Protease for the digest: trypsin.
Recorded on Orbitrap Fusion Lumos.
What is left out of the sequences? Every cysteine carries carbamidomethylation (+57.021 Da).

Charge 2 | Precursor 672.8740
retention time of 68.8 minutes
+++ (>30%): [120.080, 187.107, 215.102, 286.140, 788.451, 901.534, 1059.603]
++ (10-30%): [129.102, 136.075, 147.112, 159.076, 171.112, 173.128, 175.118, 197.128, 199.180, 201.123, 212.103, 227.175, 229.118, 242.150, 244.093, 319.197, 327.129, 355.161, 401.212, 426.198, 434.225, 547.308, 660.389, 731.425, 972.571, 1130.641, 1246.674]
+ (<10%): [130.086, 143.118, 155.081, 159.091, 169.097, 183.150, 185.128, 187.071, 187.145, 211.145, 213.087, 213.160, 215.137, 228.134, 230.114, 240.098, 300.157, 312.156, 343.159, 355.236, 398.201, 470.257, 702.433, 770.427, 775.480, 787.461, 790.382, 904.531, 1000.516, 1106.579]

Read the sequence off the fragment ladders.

The neutral mass calculated from the precursor m/z 672.8740 and charge 2+ is 1343.733 Da.

For the y series, read from the C-terminus and start from water plus a proton (19.018):
y1 147.112: +128.094 = K
y3 319.197: +172.085 = maybe A + T; order not shown
y4 434.225: +115.028 = perhaps D
y5 547.308: +113.083 = L/I
y6 660.389: +113.081 = L/I
y7 731.425: +71.036 = A
y8 788.451: +57.026 = G
y9 901.534: +113.083 = L/I
y10 972.571: +71.037 = A
y11 1059.603: +87.032 = S
y12 1130.641: +71.038 = A
Last y ion to whole peptide (MH+): 214.10 = maybe D + V; order not shown

b ions in order from the N-terminus, measured from a proton (1.007):
b2 215.102: +214.095 = maybe D + V; order not shown
b3 286.140: +71.038 = A

These steps get as far as [gap 214.095]ASALGALL[gap 115.028][gap 172.085]K, leaving the gaps open. I and L are not distinguished.

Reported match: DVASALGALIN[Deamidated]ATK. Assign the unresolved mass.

DV weighs 214.095, for the gap of 214.095.
N[Deamidated] weighs 115.027, for the gap of 115.028.
AT weighs 172.085, for the gap of 172.085.
Peptide mass: 1343.730 Da (calculated).

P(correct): 0.99
Peak labels: y1 147.112, y3 319.197, y4 434.225, y5 547.308, y6 660.389, y7 731.425, y8 788.451, y9 901.534, y10 972.571, y11 1059.603, y12 1130.641, b2 215.102, b3 286.140, y1-H2O 129.102, y1-NH3 130.086, b4-H2O 355.161, b5-H2O 426.198, a2 187.107, int VA-CO 143.118, int AS 159.076, int VA 171.112, int AL 185.128, int N[Deamidated]A 187.071, int LI-CO 199.180, int IN[Deamidated]-CO 201.123, int ASA-H2O 212.103, int LI 227.175, int IN[Deamidated] 229.118, int ASA 230.114, int ALG 242.150, int IN[Deamidated]A 300.157, int LGAL 355.236